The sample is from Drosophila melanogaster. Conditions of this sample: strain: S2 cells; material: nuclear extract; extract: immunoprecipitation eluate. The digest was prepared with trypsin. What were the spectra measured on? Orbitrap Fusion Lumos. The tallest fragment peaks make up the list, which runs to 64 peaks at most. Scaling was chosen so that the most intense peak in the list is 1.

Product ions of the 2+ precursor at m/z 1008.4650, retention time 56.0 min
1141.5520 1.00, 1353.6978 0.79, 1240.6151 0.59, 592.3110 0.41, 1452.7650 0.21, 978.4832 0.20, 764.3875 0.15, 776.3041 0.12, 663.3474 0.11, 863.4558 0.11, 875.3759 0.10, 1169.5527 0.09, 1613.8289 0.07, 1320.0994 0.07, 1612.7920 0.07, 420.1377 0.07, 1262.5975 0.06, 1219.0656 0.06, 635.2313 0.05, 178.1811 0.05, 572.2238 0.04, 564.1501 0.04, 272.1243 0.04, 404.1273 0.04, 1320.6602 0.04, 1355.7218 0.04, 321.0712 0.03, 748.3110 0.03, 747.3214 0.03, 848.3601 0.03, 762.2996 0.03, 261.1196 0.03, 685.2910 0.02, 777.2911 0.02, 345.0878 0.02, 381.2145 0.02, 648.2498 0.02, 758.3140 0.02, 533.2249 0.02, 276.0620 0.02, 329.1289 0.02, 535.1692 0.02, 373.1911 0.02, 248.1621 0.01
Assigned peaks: y3 +SFK 381.2145, y5 +PN 592.3110, y6 +A 663.3474, y7 +T 764.3875, y8 +V 863.4558, y9 +D 978.4832, y10 +Y 1141.5520, y11 +V 1240.6151, y12 +L 1353.6978, y13 +V 1452.7650, y14 +C(cam) 1612.7920, b4 404.1273, b5 +C(cam) 564.1501, b7 +VL 776.3041, b8 +V 875.3759, a7 748.3110, internal-DC(cam) 276.0620, internal-C(cam)VL 373.1911, internal-C(cam)C(cam)V 420.1377
What it could be:
#1 GADC(cam)C(cam)VLVYDVTAPNSFK (confidence 99%)
Calculated mass: 2014.9128 Da | Precursor mass error: +1.3 ppm | Bonds covered: 11 of 17 | Protein: Ras-related protein Rab7 (Rab7, O76742) | Location: 80-97 | Taxon: Drosophila melanogaster | Neutral mass: 2014.915 Da | Order taken from the database: G1-C4, P14-N15, S16-K18